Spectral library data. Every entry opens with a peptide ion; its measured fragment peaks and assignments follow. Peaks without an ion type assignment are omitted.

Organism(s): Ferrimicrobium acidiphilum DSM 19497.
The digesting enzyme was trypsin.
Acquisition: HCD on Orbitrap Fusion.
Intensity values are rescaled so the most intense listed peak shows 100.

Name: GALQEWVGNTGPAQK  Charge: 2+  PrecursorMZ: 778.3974
242.1483 17 b3
500.2839 21 y5
772.3974 100 y8
871.4667 49 y9
1057.5439 58 y10
1186.5898 39 y11
Reliability: 99%